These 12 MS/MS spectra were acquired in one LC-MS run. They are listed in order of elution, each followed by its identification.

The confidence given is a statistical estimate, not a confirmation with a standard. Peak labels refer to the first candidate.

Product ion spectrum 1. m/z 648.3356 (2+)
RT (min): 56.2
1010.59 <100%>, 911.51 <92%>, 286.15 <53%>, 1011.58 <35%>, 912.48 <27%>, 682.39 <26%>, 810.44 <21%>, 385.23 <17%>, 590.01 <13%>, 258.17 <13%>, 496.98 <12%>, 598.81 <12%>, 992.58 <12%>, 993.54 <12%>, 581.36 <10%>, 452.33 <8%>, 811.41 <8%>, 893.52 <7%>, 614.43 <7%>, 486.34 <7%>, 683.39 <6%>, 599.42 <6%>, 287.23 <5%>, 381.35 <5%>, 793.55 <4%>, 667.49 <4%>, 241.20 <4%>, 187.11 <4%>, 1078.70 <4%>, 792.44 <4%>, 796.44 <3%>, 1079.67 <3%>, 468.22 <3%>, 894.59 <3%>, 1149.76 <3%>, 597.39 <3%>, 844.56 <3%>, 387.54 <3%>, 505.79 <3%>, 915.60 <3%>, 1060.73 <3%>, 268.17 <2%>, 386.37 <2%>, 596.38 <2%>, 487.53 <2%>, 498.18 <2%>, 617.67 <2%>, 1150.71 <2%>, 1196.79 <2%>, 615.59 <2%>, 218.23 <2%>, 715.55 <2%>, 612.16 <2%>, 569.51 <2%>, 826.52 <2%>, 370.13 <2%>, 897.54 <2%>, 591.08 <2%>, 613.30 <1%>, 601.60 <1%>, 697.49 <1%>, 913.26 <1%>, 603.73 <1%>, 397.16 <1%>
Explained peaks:
218.23: y2+ +AK
381.35: y3+ +Y
452.33: y4+ +A
581.36: y5+ +E
682.39: y6+ +T
810.44: y7+ +Q
911.51: y8+ +T
1010.59: y9+ +V
505.79: y9++
598.81: y10++ +W
286.15: b2+ +VW
385.23: b3+ +V
486.34: b4+ +T
614.43: b5+ +Q
844.56: b7+ +TE
915.60: b8+ +A
1078.70: b9+ +Y
1149.76: b10+ +A
792.44: y7-H2O+
893.52: y8-H2O+
992.58: y9-H2O+
496.98: y9-H2O++
590.01: y10-H2O++
268.17: b2-H2O+
468.22: b4-H2O+
596.38: b5-H2O+
597.39: b5-NH3+
897.54: b8-H2O+
258.17: a2+
386.37: b3+ isotope
487.53: b4+ isotope
615.59: b5+ isotope
683.39: y6+ isotope
811.41: y7+ isotope
894.59: y8-H2O+ isotope
912.48: y8+ isotope
1011.58: y9+ isotope
1150.71: b10+ isotope
First choice: VWVTQTEAYAK
Confidence in the match: very strong
Backbone bonds with an ion: 10 of 10
Observed mass: 1294.657 Da

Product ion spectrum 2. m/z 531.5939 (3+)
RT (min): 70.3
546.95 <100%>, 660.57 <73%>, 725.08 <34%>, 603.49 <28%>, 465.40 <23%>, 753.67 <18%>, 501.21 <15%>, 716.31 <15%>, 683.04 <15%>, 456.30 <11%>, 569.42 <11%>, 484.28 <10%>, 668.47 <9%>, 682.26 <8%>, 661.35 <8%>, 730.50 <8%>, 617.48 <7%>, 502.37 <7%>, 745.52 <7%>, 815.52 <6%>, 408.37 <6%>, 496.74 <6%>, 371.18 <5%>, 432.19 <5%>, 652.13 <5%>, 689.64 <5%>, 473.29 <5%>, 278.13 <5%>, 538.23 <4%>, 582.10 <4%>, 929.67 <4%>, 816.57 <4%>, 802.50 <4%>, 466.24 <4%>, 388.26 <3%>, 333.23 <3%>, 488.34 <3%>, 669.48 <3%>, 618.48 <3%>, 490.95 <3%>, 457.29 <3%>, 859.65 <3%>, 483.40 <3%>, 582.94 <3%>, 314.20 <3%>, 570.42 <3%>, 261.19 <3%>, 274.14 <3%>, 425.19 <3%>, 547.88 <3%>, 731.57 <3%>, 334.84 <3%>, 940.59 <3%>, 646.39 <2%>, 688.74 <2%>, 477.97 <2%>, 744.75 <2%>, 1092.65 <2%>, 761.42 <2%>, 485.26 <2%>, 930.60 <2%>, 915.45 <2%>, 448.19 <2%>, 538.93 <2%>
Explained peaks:
333.23: y3+ +GEK
432.19: y4+ +V
569.42: y5+ +H
668.47: y6+ +V
815.52: y7+ +F
408.37: y7++
929.67: y8+ +N
465.40: y8++
1092.65: y9+ +Y
546.95: y9++
603.49: y10++ +I
660.57: y11++ +N
725.08: y12++ +E
753.67: y13++ +G
274.14: b3+ +SGE
388.26: b4+ +N
501.21: b5+ +I
456.30: y8-H2O++
371.18: b4-NH3+
484.28: b5-NH3+
646.39: b6-H2O+
716.31: y12-H2O++ or y12-NH3++
485.26: b5-NH3+ isotope
502.37: b5+ isotope
570.42: y5+ isotope
669.48: y6+ isotope
816.57: y7+ isotope
930.60: y8+ isotope
First choice: SGENIYNFVHVGEK
Confidence in the match: very strong
Backbone bonds with an ion: 11 of 13
Observed mass: 1591.760 Da

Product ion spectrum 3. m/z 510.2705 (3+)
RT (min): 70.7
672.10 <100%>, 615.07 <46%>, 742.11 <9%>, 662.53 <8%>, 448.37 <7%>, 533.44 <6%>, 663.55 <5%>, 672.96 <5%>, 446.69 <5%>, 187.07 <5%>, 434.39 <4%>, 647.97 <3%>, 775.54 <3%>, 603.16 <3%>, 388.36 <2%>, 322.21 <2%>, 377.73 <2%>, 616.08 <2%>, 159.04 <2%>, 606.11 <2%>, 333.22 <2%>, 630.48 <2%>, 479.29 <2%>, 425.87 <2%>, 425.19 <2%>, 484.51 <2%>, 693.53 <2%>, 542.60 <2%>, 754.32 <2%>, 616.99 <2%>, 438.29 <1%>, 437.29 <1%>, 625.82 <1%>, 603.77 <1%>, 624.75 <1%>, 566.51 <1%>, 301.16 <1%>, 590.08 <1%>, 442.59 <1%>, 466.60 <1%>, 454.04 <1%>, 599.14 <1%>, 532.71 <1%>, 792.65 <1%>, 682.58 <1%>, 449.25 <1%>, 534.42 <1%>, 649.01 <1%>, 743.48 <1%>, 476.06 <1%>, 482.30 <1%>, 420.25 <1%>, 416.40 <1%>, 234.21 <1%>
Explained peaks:
533.44: y5+
662.53: y6+ +E
775.54: y7+ +L
388.36: y7++
615.07: y11++
672.10: y12++ +N
448.37: y12+++
187.07: b2+ +GE
434.39: b8++
534.42: y5+ isotope
First choice: GENPRAELESLVSK
Confidence in the match: very strong
Backbone bonds with an ion: 5 of 13
Observed mass: 1527.790 Da

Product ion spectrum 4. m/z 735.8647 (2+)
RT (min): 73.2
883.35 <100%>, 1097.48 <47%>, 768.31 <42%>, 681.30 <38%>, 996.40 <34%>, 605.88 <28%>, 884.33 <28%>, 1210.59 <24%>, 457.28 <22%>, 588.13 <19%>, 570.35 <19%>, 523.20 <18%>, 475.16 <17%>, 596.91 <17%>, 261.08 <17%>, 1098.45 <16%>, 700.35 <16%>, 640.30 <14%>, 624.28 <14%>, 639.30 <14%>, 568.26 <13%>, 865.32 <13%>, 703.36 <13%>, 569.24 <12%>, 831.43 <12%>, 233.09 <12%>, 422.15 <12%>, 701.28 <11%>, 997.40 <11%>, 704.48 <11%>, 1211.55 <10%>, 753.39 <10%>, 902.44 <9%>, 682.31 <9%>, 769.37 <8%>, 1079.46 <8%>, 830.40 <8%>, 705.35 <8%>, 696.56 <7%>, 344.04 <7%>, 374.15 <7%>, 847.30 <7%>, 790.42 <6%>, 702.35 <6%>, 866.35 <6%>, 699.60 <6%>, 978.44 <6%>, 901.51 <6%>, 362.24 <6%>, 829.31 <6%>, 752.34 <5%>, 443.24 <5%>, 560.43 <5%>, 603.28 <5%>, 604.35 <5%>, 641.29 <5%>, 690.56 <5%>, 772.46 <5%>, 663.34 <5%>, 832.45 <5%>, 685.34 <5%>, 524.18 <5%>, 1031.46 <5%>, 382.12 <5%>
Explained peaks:
422.15: y3+ +SC(cam)R
523.20: y4+ +T
624.28: y5+ +T
681.30: y6+ +G
768.31: y7+ +S
883.35: y8+ +D
996.40: y9+ +L
1097.48: y10+ +T
1210.59: y11+ +I
605.88: y11++
261.08: b2+ +FI
374.15: b3+ +I
475.16: b4+ +T
703.36: b6+ +LD
790.42: b7+ +S
847.30: b8+ +G
663.34: y6-H2O+
865.32: y8-H2O+
978.44: y9-H2O+
1079.46: y10-H2O+
596.91: y11-H2O++
457.28: b4-H2O+
570.35: b5-H2O+
685.34: b6-H2O+
772.46: b7-H2O+
830.40: b8-NH3+
1031.46: b10-H2O+
233.09: a2+
560.43: a5+
524.18: y4+ isotope
682.31: y6+ isotope
769.37: y7+ isotope
884.33: y8+ isotope
997.40: y9+ isotope
1098.45: y10+ isotope
1211.55: y11+ isotope
First choice: FIITLDSGTTSC(cam)R
Confidence in the match: very strong
Backbone bonds with an ion: 9 of 12
Observed mass: 1469.715 Da

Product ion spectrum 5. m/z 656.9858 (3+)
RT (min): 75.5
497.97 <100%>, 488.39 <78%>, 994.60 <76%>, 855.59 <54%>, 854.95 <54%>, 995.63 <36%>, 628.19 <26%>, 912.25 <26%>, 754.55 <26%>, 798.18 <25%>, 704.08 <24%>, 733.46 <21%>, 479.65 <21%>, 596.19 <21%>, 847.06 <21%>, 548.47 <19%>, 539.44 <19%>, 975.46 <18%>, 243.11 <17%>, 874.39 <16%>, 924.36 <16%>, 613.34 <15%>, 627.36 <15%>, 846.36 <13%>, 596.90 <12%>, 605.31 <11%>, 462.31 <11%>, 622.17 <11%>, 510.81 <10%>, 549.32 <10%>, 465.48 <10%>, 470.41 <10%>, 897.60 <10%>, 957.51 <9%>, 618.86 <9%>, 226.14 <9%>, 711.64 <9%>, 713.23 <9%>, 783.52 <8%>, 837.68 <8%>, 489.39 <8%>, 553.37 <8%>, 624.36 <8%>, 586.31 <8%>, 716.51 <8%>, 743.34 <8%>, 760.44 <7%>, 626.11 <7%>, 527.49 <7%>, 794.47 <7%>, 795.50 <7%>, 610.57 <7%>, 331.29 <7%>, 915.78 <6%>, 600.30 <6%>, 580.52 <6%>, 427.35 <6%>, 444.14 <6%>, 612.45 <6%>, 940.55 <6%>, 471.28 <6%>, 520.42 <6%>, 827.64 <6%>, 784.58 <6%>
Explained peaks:
331.29: y3+ +AIK
783.52: y7+
897.60: y8+ +N
994.60: y9+ +P
497.97: y9++
548.47: y10++ +T
605.31: y11++ +N
713.23: y13++ +SQ
243.11: b2+ +NQ
444.14: b4+ +NS
760.44: b7+ +TSQ
874.39: b8+ +N
975.46: b9+ +T
488.39: b9++
855.59: b16++
912.25: b17++ +I
226.14: b2-NH3+
743.34: b7-NH3+
846.36: b16-H2O++ or a8+
995.63: y9+ isotope
First choice: NQNSTSQNTPNFSAFAIK
Confidence in the match: very strong
Backbone bonds with an ion: 11 of 17
Observed mass: 1967.936 Da

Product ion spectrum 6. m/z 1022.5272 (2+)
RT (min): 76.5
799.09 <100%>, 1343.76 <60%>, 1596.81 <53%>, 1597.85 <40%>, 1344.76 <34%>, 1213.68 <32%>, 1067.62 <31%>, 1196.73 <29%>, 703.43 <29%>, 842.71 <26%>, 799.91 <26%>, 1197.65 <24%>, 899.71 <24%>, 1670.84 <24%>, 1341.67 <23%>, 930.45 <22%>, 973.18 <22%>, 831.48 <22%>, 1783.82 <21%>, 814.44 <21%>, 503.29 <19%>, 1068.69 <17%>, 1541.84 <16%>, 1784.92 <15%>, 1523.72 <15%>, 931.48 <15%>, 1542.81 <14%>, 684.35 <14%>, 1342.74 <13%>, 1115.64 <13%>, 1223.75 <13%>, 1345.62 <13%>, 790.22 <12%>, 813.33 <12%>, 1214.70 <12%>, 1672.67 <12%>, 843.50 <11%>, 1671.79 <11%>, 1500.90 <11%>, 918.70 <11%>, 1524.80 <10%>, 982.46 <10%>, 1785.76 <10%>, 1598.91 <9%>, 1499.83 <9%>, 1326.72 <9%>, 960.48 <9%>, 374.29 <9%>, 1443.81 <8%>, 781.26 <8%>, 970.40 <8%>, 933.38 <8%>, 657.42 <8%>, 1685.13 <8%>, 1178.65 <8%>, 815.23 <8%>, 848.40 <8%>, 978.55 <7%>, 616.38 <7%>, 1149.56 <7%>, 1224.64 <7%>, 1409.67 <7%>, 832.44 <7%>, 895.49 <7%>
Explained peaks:
374.29: y3+ +INK
503.29: y4+ +E
616.38: y5+ +I
703.43: y6+ +S
831.48: y7+ +Q
930.45: y8+ +V
1067.62: y9+ +H
1196.73: y10+ +E
1343.76: y11+ +F
1499.83: y13+ +GV
1596.81: y14+ +P
799.09: y14++
842.71: y15++ +S
899.71: y16++ +N
973.18: y17++ +F
848.40: b8+
1213.68: b11+ +EHV
1341.67: b12+ +Q
1541.84: b14+ +SI
1670.84: b15+ +E
1783.82: b16+ +I
814.44: y7-NH3+
1178.65: y10-H2O+
1326.72: y11-NH3+
684.35: b7-NH3+
960.48: b9-NH3+
1523.72: b14-H2O+
832.44: y7+ isotope
931.48: y8+ isotope
1068.69: y9+ isotope
1197.65: y10+ isotope
1214.70: b11+ isotope
1342.74: b12+ isotope
1344.76: y11+ isotope
1542.81: b14+ isotope
1597.85: y14+ isotope
1671.79: b15+ isotope
1784.92: b16+ isotope
First choice: VFNSPGVFEHVQSIEINK
Confidence in the match: very strong
Backbone bonds with an ion: 15 of 17
Observed mass: 2043.040 Da

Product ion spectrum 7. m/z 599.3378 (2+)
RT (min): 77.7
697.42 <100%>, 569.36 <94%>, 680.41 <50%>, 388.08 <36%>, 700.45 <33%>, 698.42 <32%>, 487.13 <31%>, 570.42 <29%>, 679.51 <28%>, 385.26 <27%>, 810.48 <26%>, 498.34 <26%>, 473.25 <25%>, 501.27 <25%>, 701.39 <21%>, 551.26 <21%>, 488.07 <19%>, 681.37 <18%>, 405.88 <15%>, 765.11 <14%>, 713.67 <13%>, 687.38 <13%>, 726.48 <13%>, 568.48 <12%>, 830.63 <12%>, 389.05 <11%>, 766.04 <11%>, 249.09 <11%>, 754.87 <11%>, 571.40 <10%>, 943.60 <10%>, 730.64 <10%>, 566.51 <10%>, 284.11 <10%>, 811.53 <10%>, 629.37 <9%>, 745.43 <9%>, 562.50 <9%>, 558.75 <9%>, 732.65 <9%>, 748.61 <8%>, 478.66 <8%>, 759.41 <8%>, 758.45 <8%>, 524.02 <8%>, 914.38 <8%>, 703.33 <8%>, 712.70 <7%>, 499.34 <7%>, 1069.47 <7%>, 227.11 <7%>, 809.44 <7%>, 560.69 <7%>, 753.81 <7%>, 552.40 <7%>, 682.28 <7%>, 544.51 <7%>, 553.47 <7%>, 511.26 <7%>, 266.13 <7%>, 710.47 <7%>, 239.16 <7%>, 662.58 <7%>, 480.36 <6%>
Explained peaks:
284.11: y2+ +HK
385.26: y3+ +T
498.34: y4+ +L
569.36: y5+ +A
697.42: y6+ +Q
810.48: y7+ +I
405.88: y7++
487.13: y8++ +Y
388.08: b3+ +(pyro)-QIY
501.27: b4+ +I
629.37: b5+ +Q
700.45: b6+ +A
914.38: b8+ +LT
266.13: y2-H2O+
480.36: y4-H2O+
680.41: y6-NH3+
473.25: a4+
389.05: b3+ isotope
499.34: y4+ isotope
570.42: y5+ isotope
681.37: y6-NH3+ isotope
698.42: y6+ isotope
811.53: y7+ isotope
First choice: (pyro)-QIYIQALTHK
Confidence in the match: very strong
Backbone bonds with an ion: 7 of 9
Observed mass: 1196.661 Da

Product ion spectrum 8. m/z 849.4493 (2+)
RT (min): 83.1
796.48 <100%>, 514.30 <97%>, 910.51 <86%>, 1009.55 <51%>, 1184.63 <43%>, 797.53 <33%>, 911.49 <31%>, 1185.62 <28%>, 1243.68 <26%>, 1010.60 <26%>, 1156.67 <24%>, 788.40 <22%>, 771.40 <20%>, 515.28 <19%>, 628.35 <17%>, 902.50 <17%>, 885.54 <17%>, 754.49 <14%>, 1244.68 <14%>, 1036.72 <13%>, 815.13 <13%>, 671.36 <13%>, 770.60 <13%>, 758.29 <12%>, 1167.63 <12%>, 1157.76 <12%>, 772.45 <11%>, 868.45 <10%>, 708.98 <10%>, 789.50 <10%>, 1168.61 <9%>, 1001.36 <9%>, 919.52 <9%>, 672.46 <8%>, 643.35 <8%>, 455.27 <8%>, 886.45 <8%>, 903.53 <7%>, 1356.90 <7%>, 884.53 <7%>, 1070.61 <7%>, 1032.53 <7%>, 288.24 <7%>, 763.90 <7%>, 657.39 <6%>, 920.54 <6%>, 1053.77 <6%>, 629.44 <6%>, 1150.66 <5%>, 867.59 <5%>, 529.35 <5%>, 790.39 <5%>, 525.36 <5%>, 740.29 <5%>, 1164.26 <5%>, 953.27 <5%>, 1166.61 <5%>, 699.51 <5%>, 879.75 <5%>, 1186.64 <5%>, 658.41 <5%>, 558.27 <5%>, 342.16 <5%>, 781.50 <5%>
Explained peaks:
288.24: y2+ +IR
514.30: y4+ +PE
628.35: y5+ +N
699.51: y6+ +A
796.48: y7+ +P
910.51: y8+ +N
1009.55: y9+ +V
1156.67: y10+ +F
1243.68: y11+ +S
1356.90: y12+ +L
342.16: b3+ +NLN
455.27: b4+ +L
788.40: b7+ +SFV
902.50: b8+ +N
1070.61: b10+ +PA
1184.63: b11+ +N
525.36: b5-NH3+
671.36: b6-H2O+
771.40: b7-NH3+
884.53: b8-H2O+
885.54: b8-NH3+
1166.61: b11-H2O+
1167.63: b11-NH3+
515.28: y4+ isotope
629.44: y5+ isotope
772.45: b7-NH3+ isotope
789.50: b7+ isotope
797.53: y7+ isotope
886.45: b8-NH3+ isotope
903.53: b8+ isotope
911.49: y8+ isotope
1010.60: y9+ isotope
1157.76: y10+ isotope
1168.61: b11-NH3+ isotope
1185.62: b11+ isotope
1244.68: y11+ isotope
First choice: NLNLSFVNPANPEIR
Confidence in the match: very strong
Backbone bonds with an ion: 10 of 14
Observed mass: 1696.884 Da

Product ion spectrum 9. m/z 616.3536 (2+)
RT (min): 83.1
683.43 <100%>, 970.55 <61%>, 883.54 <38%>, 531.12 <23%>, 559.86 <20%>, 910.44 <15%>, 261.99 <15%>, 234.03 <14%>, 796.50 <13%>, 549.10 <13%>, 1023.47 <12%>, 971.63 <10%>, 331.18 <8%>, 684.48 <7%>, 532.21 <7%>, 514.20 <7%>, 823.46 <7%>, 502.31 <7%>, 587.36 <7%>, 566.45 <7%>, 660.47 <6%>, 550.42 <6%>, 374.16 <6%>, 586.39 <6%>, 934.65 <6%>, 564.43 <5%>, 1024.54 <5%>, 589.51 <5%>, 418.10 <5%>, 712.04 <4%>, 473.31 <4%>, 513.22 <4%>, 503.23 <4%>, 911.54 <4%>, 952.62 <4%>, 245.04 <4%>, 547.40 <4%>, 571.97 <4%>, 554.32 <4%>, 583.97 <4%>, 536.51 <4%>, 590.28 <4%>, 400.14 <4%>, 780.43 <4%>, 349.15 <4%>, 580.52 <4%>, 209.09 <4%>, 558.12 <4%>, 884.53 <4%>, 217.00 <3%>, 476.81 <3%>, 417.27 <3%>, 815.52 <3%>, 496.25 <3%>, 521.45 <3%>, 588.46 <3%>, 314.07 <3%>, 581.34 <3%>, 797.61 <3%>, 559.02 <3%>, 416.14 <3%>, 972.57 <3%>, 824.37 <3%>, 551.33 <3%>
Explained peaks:
374.16: y3+ +NLK
473.31: y4+ +V
586.39: y5+ +I
683.43: y6+ +P
796.50: y7+ +L
883.54: y8+ +S
970.55: y9+ +S
261.99: b2+ +NF
349.15: b3+ +S
549.10: b5+ +SL
952.62: y9-H2O+
245.04: b2-NH3+
331.18: b3-H2O+
418.10: b4-H2O+
531.12: b5-H2O+
234.03: a2+
684.48: y6+ isotope
797.61: y7+ isotope
884.53: y8+ isotope
971.63: y9+ isotope
First choice: NFSSLPIVNLK
Confidence in the match: very strong
Backbone bonds with an ion: 7 of 10
Observed mass: 1230.693 Da

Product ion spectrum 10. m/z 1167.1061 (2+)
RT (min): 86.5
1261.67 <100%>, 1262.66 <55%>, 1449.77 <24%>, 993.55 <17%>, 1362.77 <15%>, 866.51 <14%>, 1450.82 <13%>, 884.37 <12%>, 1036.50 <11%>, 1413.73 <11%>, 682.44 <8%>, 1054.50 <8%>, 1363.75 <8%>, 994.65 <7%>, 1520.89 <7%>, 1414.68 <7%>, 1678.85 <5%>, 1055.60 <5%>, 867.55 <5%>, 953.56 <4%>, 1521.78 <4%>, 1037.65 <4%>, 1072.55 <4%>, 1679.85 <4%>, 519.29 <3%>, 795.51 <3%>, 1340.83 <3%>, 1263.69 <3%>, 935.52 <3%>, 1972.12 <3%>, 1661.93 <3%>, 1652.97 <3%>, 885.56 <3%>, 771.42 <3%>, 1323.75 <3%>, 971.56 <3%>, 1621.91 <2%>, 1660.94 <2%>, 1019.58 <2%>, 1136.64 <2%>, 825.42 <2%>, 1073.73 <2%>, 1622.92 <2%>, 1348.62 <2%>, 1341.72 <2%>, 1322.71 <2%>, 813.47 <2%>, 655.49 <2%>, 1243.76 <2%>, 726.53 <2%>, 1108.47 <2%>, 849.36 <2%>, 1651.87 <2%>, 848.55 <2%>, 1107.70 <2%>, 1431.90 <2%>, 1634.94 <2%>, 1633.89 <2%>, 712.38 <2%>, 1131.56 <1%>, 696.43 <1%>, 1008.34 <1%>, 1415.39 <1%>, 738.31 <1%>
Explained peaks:
519.29: y5+
682.44: y6+ +Y
993.55: y9+ +PTL
1261.67: y12+ +PGN
1362.77: y13+ +T
1449.77: y14+ +S
1621.91: y16+ +TA
1678.85: y17+ +G
712.38: b7+
813.47: b8+ +T
884.37: b9+ +A
971.56: b10+ +S
1072.55: b11+ +T
1340.83: b14+ +PGN
1651.87: b17+ +PTL
1660.94: y17-H2O+
1661.93: y17-NH3+
866.51: b9-H2O+
953.56: b10-H2O+
1054.50: b11-H2O+
1322.71: b14-H2O+
1323.75: b14-NH3+
1633.89: b17-H2O+
867.55: b9-H2O+ isotope
885.56: b9+ isotope
994.65: y9+ isotope
1055.60: b11-H2O+ isotope
1073.73: b11+ isotope
1262.66: y12+ isotope
1341.72: b14+ isotope
1363.75: y13+ isotope
1450.82: y14+ isotope
1622.92: y16+ isotope
1679.85: y17+ isotope
First choice: GIIEELGTASTPGNPTLYGVTSR
Confidence in the match: very strong
Backbone bonds with an ion: 9 of 22
Observed mass: 2332.198 Da

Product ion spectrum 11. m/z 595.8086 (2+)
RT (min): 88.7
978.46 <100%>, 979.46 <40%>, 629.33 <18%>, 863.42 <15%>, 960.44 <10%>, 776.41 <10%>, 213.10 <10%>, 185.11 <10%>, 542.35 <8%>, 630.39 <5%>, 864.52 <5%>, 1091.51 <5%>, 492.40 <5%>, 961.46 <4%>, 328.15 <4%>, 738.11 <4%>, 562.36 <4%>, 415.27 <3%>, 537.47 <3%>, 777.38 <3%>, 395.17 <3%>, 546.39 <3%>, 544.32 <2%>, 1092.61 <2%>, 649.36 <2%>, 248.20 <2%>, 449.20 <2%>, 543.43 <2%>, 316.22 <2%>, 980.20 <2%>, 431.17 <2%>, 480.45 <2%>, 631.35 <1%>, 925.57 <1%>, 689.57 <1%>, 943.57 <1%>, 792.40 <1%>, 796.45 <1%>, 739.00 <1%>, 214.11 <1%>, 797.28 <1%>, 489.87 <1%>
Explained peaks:
248.20: y2+ +TK
395.17: y3+ +F
542.35: y4+ +F
629.33: y5+ +S
776.41: y6+ +F
863.42: y7+ +S
978.46: y8+ +D
1091.51: y9+ +I
546.39: y9++
213.10: b2+ +VI
328.15: b3+ +D
415.27: b4+ +S
562.36: b5+ +F
649.36: b6+ +S
960.44: y8-H2O+
537.47: y9-H2O++
544.32: b5-H2O+
185.11: a2+
543.43: y4+ isotope
630.39: y5+ isotope
777.38: y6+ isotope
864.52: y7+ isotope
979.46: y8+ isotope
1092.61: y9+ isotope
First choice: VIDSFSFFTK
Confidence in the match: very strong
Backbone bonds with an ion: 8 of 9
Observed mass: 1189.603 Da

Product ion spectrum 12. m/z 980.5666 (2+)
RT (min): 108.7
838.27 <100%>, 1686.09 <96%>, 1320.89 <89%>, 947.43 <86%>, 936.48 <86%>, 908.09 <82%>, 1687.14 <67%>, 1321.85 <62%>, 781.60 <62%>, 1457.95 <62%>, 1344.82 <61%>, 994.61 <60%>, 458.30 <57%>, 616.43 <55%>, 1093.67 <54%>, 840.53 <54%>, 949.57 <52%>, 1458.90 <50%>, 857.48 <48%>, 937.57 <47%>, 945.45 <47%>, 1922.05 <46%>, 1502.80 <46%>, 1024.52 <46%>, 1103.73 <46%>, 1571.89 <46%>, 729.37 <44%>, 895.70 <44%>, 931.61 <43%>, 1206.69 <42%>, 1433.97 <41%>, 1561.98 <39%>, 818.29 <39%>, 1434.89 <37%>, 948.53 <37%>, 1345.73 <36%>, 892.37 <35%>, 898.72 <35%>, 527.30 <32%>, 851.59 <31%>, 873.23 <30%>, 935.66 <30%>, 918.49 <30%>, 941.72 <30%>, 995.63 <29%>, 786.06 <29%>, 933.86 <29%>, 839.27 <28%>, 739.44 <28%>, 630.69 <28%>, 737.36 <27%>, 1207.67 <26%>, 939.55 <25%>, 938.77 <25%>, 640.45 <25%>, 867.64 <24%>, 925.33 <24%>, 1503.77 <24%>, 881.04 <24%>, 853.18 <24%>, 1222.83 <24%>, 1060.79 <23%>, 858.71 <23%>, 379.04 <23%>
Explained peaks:
616.43: y5+
729.37: y6+ +I
857.48: y7+ +Q
994.61: y8+ +H
1093.67: y9+ +V
1206.69: y10+ +L
1320.89: y11+ +N
1433.97: y12+ +I
1561.98: y14+ +GA
781.60: y14++
838.27: y15++ +I
895.70: y16++ +D
527.30: b6+
640.45: b7+ +I
867.64: b9+ +NL
1103.73: b11+ +VH
1344.82: b13+ +QI
1457.95: b14+ +I
786.06: b15++ +L
1686.09: b16+ +D
737.36: b8-NH3+
995.63: y8+ isotope
1207.67: y10+ isotope
1321.85: y11+ isotope
1345.73: b13+ isotope
1434.89: y12+ isotope
1458.90: b14+ isotope
1687.14: b16+ isotope
First choice: GLDIGAINLVHQIILDQK
Confidence in the match: very strong
Backbone bonds with an ion: 14 of 17
Observed mass: 1959.119 Da

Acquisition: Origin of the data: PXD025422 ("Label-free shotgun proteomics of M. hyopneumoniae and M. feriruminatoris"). The study's record names Mesomycoplasma hyopneumoniae 232 and Mycoplasma feriruminatoris. Sample details: strain: 232; material: cells; medium: Hayflick medium without glucose with 0.5% sodium pyruvate; time: 48 h growth. enzyme=trypsin. The instrument was LTQ Orbitrap Velos, and the fragmentation method was CID. The fragment scans are low resolution (about ±0.5 m/z).